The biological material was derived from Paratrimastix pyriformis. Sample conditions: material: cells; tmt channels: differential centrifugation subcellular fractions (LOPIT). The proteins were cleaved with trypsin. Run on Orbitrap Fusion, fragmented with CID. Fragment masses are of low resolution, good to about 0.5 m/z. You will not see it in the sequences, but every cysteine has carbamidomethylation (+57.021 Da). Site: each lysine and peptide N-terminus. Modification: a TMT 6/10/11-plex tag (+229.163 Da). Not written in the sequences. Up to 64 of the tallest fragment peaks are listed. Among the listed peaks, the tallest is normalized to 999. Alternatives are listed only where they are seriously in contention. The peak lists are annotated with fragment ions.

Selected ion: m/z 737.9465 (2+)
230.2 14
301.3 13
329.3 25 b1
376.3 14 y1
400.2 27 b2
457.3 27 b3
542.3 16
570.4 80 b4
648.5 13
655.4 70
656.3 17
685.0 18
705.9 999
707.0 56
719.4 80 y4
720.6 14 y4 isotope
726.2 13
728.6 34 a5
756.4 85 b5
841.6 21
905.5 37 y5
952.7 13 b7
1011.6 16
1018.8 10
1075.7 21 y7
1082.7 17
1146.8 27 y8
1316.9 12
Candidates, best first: {"VAGLWPVM(+15.99)K": 0.99}
PTMs: oxidation on M8 | Formula: C64[13C]8H117N13[15N]2O15S | Error: +0.1 ppm | Intensity explained: 27% | Bond coverage: 7 of 8 | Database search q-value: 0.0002 | Protein's organism: Paratrimastix pyriformis